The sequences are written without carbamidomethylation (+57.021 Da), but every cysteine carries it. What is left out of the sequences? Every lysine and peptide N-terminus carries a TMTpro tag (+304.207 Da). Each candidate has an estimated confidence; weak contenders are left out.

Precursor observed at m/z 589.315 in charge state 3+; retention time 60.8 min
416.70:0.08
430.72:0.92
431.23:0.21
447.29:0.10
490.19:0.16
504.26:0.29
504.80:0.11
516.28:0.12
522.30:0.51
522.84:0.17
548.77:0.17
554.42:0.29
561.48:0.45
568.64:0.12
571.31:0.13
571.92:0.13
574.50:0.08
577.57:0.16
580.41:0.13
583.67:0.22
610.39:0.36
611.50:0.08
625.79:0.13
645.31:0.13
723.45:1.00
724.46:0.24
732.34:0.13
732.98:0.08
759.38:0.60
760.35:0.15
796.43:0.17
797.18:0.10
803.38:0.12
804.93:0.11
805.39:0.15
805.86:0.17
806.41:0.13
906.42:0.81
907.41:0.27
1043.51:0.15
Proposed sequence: AAYLHFNENVQR
How sure: high
Formula: C73[13C]7H121N21[15N]2O22
Theoretical neutral mass: 1764.9232 Da
Cleavages seen: 9 of 11
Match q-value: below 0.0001
Protein match: GH18 domain-containing protein (KY5_6635, A0A291QJM9)
Species: Streptomyces formicae
Measured neutral mass: 1764.923 Da
Residues the ladder does not order: A1-A2, N9-V10
Annotated peaks:
416.70:0.08 [unassigned]
430.72:0.92 [b5^2]
431.23:0.21 [unassigned]
447.29:0.10 [b2]
490.19:0.16 [unassigned]
504.26:0.29 [b6^2]
504.80:0.11 [unassigned]
516.28:0.12 [y4]
522.30:0.51 [y8^2]
522.84:0.17 [unassigned]
548.77:0.17 [unassigned]
554.42:0.29 [unassigned]
561.48:0.45 [b7^2]
568.64:0.12 [unassigned]
571.31:0.13 [unassigned]
571.92:0.13 [unassigned]
574.50:0.08 [unassigned]
577.57:0.16 [unassigned]
580.41:0.13 [unassigned]
583.67:0.22 [unassigned]
610.39:0.36 [b3]
611.50:0.08 [b3 13C]
625.79:0.13 [b8^2]
645.31:0.13 [y5]
723.45:1.00 [b4]
724.46:0.24 [b4 13C]
732.34:0.13 [b10^2]
732.98:0.08 [unassigned]
759.38:0.60 [y6]
760.35:0.15 [y6 13C]
796.43:0.17 [b11^2]
797.18:0.10 [unassigned]
803.38:0.12 [unassigned]
804.93:0.11 [unassigned]
805.39:0.15 [unassigned]
805.86:0.17 [unassigned]
806.41:0.13 [unassigned]
906.42:0.81 [y7]
907.41:0.27 [y7 13C]
1043.51:0.15 [y8]

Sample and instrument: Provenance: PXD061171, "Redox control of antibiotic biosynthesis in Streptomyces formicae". The sample originates from Streptomyces formicae. Sample conditions: material: whole-cell biomass; medium: SFM agar; time: 5 days growth. Digestion protease: trypsin. Instrument used: Orbitrap Eclipse. Fragmentation used: CID. Fragment masses are of low resolution, good to about 0.5 m/z.